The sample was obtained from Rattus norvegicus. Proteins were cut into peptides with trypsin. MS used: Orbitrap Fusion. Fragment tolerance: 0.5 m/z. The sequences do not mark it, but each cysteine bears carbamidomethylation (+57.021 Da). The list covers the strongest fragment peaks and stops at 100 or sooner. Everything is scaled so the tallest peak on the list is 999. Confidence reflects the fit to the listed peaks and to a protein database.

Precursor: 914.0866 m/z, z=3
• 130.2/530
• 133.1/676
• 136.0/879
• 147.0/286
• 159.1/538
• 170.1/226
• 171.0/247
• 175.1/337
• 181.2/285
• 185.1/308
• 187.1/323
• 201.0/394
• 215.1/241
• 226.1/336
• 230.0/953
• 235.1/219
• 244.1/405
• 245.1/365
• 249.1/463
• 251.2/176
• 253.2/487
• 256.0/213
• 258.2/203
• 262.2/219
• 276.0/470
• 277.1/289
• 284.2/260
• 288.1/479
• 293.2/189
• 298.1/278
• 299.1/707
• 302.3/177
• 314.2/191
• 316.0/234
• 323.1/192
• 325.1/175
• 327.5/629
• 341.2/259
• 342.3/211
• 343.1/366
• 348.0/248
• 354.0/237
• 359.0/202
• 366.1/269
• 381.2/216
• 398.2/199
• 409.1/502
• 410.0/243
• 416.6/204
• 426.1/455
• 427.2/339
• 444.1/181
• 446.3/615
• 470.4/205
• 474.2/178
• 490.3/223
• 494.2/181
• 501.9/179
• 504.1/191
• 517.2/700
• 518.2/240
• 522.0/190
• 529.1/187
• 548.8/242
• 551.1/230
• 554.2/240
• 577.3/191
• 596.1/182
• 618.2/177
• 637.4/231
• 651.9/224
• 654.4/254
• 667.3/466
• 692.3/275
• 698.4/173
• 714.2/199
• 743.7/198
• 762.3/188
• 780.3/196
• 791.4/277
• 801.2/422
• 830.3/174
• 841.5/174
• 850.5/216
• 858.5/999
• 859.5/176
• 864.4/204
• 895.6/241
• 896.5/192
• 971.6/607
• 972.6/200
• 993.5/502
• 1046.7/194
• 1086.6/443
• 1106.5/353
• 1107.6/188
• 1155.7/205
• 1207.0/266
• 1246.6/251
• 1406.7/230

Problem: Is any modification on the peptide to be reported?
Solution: No.

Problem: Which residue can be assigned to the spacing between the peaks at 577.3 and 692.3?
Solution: The separation is 115.0, consistent with aspartate (D) at residue mass 115.0.

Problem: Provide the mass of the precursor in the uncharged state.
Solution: 2739.238 Da, from (m/z − 1.00728) × 3.

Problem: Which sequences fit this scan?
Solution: YYIHDVSDLIDCCDLGFHASLAR, probability 0.99

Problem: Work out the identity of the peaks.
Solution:
136.0 → immonium Y
175.1 → y1
299.1 → a2
341.2 → y3-H2O
446.3 → y4
517.2 → y5
518.2 → y5+i
577.3 → b4
637.4 → y6-NH3
654.4 → y6
692.3 → b5
791.4 → b6
858.5 → y8
859.5 → y8+i
971.6 → y9
972.6 → y9+i
993.5 → b8
1086.6 → y10
1106.5 → b9
1107.6 → b9+i
1246.6 → y11
1406.7 → y12